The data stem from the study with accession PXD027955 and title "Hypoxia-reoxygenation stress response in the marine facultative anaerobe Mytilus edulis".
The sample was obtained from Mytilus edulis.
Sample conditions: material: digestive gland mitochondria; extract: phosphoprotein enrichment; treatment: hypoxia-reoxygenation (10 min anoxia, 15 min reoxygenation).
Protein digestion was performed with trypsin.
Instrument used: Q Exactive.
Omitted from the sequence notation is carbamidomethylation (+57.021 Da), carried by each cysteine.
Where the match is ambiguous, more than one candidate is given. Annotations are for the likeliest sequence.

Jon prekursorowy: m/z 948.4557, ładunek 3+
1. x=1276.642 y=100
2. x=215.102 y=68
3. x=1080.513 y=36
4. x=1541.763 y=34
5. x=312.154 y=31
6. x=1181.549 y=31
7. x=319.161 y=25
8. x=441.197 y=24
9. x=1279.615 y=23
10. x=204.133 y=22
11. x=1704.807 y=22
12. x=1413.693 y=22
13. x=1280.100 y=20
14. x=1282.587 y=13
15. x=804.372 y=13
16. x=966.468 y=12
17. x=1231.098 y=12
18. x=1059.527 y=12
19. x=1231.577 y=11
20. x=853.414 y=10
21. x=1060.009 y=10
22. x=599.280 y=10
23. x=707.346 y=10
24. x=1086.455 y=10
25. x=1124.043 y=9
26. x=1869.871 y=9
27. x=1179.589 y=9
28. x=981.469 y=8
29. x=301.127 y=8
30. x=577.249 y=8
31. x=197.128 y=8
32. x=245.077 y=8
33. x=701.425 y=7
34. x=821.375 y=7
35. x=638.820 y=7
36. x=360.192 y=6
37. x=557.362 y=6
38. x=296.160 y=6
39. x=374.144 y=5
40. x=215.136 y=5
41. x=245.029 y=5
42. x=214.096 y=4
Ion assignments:
204.13,y2 +GK
319.16,y3 +D
577.25,y5 +EE
804.37,y7 +NL
1080.51,y9 +YL
1179.59,y10 +V
1276.64,y11 +P
638.82,y11++
1413.69,y12 +H
707.35,y12++
1541.76,y14 +GA
1704.81,y15 +Y
966.47,y17++ +NL
1059.53,y18++ +W
1124.04,y19++ +E
1181.55,y20++ +D
1231.10,y21++ +V
1279.62,y22++ +P
853.41,y22+++
215.10,b2 +DV
197.13,int PV
245.08,int DE
301.13,int WN
312.15,int PVD
360.19,int PVY
441.20,int PVDE
Putative peptide: DVAPVDEWNLYGAHPVYLNLEEDGK
P(correct): 99%
Runners-up: none close
Molecular formula: C129H187N31O42
Theoretical neutral mass: 2842.3450 Da
Bond coverage: 17 of 24
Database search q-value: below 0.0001
Order not fixed by the main ion series: D1-V2, N9-L10, G12-A13, Y17-L18, N19-L20, G24-K25